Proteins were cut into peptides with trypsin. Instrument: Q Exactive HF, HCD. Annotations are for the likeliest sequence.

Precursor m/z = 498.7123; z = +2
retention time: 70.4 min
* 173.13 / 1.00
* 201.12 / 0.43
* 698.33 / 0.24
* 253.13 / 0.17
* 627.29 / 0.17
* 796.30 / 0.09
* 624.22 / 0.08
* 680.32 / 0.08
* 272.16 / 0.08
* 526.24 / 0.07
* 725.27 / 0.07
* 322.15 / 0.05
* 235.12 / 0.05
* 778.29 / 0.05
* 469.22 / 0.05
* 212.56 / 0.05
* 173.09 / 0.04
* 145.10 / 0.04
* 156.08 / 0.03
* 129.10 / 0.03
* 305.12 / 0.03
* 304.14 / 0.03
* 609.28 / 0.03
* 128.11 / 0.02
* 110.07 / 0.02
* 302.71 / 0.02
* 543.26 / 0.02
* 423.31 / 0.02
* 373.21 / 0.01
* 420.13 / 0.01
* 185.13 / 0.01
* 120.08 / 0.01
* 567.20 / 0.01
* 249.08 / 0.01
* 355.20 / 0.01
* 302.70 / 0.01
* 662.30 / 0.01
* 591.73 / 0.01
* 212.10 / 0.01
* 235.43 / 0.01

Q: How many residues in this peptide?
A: The peptide is 9 residues long.

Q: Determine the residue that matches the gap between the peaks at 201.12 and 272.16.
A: Difference 71.04, in line with alanine (A) (residue mass 71.04).

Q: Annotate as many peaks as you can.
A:
| m/z | ion |
|---|---|
| 156.08 | y1 +H |
| 253.13 | y2 +P |
| 420.13 | y3 +S(ph) |
| 567.20 | y4 +F |
| 624.22 | y5 +G |
| 725.27 | y6 +T |
| 796.30 | y7 +A |
| 201.12 | b2 +SL |
| 272.16 | b3 +A |
| 373.21 | b4 +T |
| 235.12 | y2-H2O |
| 322.15 | y3-H3PO4 |
| 469.22 | y4-H3PO4 |
| 526.24 | y5-H3PO4 |
| 627.29 | y6-H3PO4 |
| 698.33 | y7-H3PO4 |
| 778.29 | y7-H2O |
| 355.20 | b4-H2O |
| 173.13 | a2 |
| 145.10 | int(AT-CO) |
| 173.09 | int(AT) |
| 185.13 | int(LA) |
| 110.07 | Imm-H |
| 120.08 | Imm-F |

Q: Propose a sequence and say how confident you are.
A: SLATGFS(ph)PH
Est. probability: 99%